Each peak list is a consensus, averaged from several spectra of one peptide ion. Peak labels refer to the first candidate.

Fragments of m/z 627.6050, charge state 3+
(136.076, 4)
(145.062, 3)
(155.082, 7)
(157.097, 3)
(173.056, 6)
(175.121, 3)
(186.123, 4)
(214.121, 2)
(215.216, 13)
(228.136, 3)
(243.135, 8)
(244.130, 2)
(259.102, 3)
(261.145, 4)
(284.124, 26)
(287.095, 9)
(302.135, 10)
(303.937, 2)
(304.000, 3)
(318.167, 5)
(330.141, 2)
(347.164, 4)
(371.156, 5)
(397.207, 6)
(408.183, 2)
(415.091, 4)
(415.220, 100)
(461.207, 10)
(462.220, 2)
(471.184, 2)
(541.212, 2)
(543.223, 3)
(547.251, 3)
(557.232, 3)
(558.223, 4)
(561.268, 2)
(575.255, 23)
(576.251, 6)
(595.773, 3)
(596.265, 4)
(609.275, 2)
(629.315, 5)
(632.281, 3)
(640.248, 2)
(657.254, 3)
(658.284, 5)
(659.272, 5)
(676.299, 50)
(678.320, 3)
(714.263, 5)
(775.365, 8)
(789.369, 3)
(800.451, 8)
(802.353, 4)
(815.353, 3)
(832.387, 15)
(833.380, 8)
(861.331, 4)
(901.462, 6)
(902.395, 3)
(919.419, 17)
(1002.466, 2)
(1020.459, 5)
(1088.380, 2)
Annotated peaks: 347.164 [y3 +GRD] | 461.207 [y4 +N] | 575.255 [y5 +N] | 676.299 [y6 +T] | 775.365 [y7 +V] | 832.387 [y8 +G] | 919.419 [y9 +S] | 1020.459 [y10 +T] | 173.056 [b2 +N[Deamidated]G] | 287.095 [b3 +N] | 471.184 [b5 +PS] | 657.254 [b7 +GE] | 714.263 [b8 +G] | 861.331 [b9 +F] | 330.141 [y3-NH3] | 557.232 [y5-H2O] | 558.223 [y5-NH3] | 658.284 [y6-H2O] | 659.272 [y6-NH3] | 815.353 [y8-NH3] | 408.183 [y8-NH3 2+] | 902.395 [y9-NH3] | 1002.466 [y10-H2O] | 145.062 [a2] | 259.102 [a3] | 157.097 [internal GV] | 244.130 [internal SGV] | 371.156 [internal PSGE] | 576.251 [y5 M+1] | 833.380 [y8 M+1]
Interpretation: N[Deamidated]GNPSGEGFTSGVTNNGRD
Est. probability: 98%
Modifications: deamidation on N1 | Molecular formula: C74H113N25O33 | Calculated monoisotopic mass: 1879.7933 Da | Cleavages seen: 13 of 18 | From protein: Outer membrane porin C (ompC, P06996) | Location: 174-192

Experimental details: The specimen is from Escherichia coli. Fragment ions were generated by HCD.